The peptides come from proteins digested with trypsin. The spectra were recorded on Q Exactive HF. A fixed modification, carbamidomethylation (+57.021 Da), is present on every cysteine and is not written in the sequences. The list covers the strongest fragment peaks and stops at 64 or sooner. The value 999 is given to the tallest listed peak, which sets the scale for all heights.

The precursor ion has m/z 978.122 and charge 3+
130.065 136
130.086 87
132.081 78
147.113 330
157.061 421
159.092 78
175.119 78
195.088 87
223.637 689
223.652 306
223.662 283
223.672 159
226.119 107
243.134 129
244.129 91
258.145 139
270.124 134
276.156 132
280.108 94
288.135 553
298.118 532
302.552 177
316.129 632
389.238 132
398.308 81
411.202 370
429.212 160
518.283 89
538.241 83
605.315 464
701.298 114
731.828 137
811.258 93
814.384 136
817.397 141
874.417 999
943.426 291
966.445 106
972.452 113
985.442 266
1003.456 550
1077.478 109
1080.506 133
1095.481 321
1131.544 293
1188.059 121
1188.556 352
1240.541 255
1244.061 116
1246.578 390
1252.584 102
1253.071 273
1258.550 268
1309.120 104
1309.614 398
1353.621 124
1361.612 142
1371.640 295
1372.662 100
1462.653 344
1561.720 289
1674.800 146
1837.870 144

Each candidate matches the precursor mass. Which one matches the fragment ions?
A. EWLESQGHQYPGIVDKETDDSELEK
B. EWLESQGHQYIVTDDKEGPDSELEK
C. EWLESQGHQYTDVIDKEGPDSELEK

Option B, EWLESQGHQYIVTDDKEGPDSELEK. Looking at matched b and y ions, we get 15 for A, 25 for B and 20 for C.

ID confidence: near certain
What each peak is: 147.113 y1 | 276.156 y2 | 389.238 y3 | 518.283 y4 | 605.315 y5 | 817.397 y7 | 874.417 y8 | 1003.456 y9 | 1131.544 y10 | 1246.578 y11 | 1361.612 y12 | 1462.653 y13 | 731.828 y13²⁺ | 1561.720 y14 | 1674.800 y15 | 1837.870 y16 | 1080.506 y19²⁺ | 1188.059 y21²⁺ | 1252.584 y22²⁺ | 1309.120 y23²⁺ | 316.129 b2 | 429.212 b3 | 1095.481 b9 | 1258.550 b10 | 1371.640 b11 | 130.086 y1-NH3 | 258.145 y2-H2O | 985.442 y9-H2O | 1244.061 y22-NH3²⁺ | 298.118 b2-H2O | 411.202 b3-H2O | 1077.478 b9-H2O | 1240.541 b10-H2O | 1353.621 b11-H2O | 288.135 a2 | 972.452 prec-NH3³⁺ | 195.088 internal GH | 243.134 internal LE | 244.129 internal DK | 159.092 Imm-W